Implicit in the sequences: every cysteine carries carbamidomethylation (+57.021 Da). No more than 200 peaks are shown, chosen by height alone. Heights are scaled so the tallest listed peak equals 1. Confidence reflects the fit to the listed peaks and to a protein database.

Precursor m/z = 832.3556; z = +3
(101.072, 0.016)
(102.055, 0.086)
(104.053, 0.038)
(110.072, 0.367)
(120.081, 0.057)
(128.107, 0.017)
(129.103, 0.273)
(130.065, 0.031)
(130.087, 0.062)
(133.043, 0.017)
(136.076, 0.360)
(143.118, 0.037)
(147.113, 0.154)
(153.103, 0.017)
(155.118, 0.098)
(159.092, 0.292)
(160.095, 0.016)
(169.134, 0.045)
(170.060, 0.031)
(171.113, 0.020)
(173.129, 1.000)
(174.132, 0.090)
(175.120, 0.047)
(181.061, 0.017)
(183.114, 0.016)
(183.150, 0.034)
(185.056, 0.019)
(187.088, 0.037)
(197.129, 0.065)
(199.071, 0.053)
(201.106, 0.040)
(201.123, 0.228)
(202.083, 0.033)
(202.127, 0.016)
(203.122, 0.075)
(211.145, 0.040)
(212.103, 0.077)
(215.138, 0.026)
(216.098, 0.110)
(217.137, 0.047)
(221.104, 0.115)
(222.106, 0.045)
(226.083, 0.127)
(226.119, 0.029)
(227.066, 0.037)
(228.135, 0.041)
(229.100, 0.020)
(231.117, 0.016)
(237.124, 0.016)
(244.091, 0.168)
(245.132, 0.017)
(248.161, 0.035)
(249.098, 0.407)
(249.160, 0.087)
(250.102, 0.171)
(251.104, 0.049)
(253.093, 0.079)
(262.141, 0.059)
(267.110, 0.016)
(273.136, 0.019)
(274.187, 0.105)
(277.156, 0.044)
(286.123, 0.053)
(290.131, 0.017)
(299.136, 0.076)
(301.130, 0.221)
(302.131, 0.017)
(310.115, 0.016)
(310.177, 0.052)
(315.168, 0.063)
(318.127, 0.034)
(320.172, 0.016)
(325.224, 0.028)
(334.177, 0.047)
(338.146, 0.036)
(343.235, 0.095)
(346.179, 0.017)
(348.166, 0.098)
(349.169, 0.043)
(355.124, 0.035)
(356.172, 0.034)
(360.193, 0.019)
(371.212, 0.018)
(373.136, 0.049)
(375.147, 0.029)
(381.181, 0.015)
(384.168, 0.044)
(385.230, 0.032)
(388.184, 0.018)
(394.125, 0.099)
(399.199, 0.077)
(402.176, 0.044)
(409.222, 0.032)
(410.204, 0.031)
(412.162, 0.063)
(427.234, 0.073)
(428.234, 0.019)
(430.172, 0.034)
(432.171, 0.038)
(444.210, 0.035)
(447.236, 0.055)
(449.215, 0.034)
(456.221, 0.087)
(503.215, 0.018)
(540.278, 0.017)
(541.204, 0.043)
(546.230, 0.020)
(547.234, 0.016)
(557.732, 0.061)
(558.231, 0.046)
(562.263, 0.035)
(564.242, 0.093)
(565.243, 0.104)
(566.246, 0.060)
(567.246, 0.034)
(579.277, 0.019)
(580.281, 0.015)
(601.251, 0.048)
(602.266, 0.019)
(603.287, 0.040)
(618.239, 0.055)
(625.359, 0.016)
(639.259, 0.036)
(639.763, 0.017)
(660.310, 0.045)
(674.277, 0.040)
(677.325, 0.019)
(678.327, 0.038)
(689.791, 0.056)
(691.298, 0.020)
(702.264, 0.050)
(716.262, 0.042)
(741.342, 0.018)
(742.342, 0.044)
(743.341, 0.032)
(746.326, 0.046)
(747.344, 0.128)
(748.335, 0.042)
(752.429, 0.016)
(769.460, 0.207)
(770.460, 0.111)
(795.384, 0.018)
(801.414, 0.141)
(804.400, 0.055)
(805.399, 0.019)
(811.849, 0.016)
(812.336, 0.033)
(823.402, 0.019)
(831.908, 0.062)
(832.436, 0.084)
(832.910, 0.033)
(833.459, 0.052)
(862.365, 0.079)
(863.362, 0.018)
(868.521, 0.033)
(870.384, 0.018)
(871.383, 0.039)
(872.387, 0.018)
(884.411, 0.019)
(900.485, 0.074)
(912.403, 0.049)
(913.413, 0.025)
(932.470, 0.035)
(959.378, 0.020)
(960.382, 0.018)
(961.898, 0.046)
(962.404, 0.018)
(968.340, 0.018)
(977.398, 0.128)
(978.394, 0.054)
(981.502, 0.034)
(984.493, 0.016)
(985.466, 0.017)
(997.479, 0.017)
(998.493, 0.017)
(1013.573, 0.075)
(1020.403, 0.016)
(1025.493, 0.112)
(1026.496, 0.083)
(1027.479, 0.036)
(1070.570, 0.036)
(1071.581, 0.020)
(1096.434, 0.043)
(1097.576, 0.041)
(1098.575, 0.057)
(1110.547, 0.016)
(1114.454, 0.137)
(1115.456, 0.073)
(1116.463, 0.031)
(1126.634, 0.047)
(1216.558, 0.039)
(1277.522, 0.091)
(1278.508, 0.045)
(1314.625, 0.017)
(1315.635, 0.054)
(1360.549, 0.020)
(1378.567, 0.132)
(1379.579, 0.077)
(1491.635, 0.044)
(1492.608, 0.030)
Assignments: 102.06 -> immonium E; 104.05 -> immonium M; 110.07 -> immonium H; 120.08 -> immonium F; 129.10 -> y1-H2O; 130.09 -> y1-NH3; 136.08 -> immonium Y; 147.11 -> y1; 159.09 -> immonium W; 160.10 -> immonium W M+1; 173.13 -> a2; 174.13 -> a2 M+1; 183.11 -> b2-H2O; 197.13 -> IT-H2O internal; 201.12 -> b2; 202.13 -> b2 M+1; 215.14 -> IT internal; 216.10 -> NE-CO internal; 217.14 -> MI-CO internal; 226.08 -> NE-H2O internal; 228.14 -> LN internal; 244.09 -> NE internal; 245.13 -> MI internal; 253.09 -> HD internal; 262.14 -> y2; 273.14 -> YH-CO internal; 290.13 -> WM-CO internal; 301.13 -> YH internal; 302.13 -> YH internal M+1; 310.12 -> GHD internal; 315.17 -> b3; 318.13 -> WM internal; 346.18 -> MIT internal; 355.12 -> NEE-H2O internal; 373.14 -> NEE internal; 375.15 -> GWM internal; 384.17 -> TYH-H2O internal; 399.20 -> y3; 402.18 -> TYH internal; 430.17 -> EGGW internal; 432.17 -> GGWM internal; 444.21 -> b4; 456.22 -> y4; 557.73 -> y10++; 558.23 -> y10++ M+1; 603.29 -> y5; 639.26 -> y11++; 639.76 -> y11++ M+1; 660.31 -> y6; 689.79 -> y12++; 746.33 -> y13++; 747.34 -> y7; 811.85 -> y14++; 862.37 -> y8; 863.36 -> y8 M+1; 959.38 -> y9-H2O; 960.38 -> y9-H2O M+1; 961.90 -> y17++; 962.40 -> y17++ M+1; 977.40 -> y9; 978.39 -> y9 M+1; 1096.43 -> y10-H2O; 1114.45 -> y10; 1115.46 -> y10 M+1; 1116.46 -> y10 M+2; 1277.52 -> y11; 1360.55 -> y12-H2O; 1378.57 -> y12; 1379.58 -> y12 M+1; 1491.64 -> y13
Top candidate: SLNEEGGWMITYHDDSGFGHDK [99%]
PTMs: none; Formula: C108H151N29O38S; Calculated monoisotopic mass: 2494.0496 Da; Backbone bonds with an ion: 18 of 21; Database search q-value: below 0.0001; From protein: Phosphoserine phosphatase (NCU06554, Q1K8F2); Order not fixed by the main ion series: S1-L2, G6-W8

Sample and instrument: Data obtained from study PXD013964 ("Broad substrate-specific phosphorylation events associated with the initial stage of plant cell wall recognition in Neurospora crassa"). Organism: Neurospora crassa. Recorded for this sample: strain: FGSC 2489; genotype: wild type; medium: Vogel's salts, pre-grown on 2% sucrose; treatment: D-galacturonic acid + L-rhamnose; dose: 1 mM each; time: 2 minute. The protein sample was treated with trypsin for digestion. Recorded on Q Exactive.